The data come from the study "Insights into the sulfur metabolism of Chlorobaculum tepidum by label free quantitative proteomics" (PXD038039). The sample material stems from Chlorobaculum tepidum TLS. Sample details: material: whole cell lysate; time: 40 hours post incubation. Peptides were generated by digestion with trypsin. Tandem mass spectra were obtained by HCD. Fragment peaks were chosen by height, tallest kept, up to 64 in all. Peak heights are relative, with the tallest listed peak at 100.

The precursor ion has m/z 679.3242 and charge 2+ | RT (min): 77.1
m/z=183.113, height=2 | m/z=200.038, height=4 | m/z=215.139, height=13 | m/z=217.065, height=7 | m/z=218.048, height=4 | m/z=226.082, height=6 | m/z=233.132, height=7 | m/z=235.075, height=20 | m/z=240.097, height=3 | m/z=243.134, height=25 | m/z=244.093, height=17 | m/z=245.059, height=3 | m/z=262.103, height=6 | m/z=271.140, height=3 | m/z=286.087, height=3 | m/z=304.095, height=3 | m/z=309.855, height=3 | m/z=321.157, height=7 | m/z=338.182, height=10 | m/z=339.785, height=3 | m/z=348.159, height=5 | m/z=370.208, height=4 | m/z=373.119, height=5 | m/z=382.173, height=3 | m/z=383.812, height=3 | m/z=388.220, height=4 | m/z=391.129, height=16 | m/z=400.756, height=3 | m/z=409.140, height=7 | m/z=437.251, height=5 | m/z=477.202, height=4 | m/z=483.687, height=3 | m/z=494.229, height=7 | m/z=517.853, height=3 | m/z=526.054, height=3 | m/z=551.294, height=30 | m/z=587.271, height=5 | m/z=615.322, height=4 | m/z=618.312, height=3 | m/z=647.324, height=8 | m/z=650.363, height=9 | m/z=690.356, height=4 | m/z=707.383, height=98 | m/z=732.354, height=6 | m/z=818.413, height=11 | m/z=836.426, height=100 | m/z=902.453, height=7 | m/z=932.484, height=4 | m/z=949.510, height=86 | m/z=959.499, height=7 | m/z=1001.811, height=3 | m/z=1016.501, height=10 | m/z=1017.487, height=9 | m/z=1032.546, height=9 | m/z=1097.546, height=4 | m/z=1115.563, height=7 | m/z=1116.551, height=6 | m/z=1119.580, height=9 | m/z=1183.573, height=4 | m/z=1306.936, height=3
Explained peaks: y2 = 338.182, y3 = 437.251, y4 = 551.294, y5 = 650.363, y6 = 707.383, y7 = 836.426, y8 = 949.510, y10 = 1183.573, b3 = 262.103, b4 = 409.140, y2-NH3 = 321.157, y6-NH3 = 690.356, y7-H2O = 818.413, y8-NH3 = 932.484, y9-CH4SO = 1032.546, y10-CH4SO = 1119.580, b3-H2O = 244.093, b4-H2O = 391.129, b6-CH4SO = 587.271, p-CH4SO 2+ = 647.324, int. LE-CO = 215.139, int. SM[+15.9949]-H2O = 217.065, int. SM[+15.9949] = 235.075, int. LE = 243.134, int. GVN = 271.140, int. SM[+15.9949]L = 348.159, int. GVNV = 370.208, int. SM[+15.9949]LE = 477.202
Proposed peptide: SSSM[+15.9949]LEGVNVYR
Confidence: high
Formula: C56H92N16O21S | Monoisotopic mass: 1356.6344 Da | Precursor error: -0.4 ppm | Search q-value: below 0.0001 | Source protein: Penicillin-binding protein 1 (ponA, Q8KFZ4) | Location: 274-285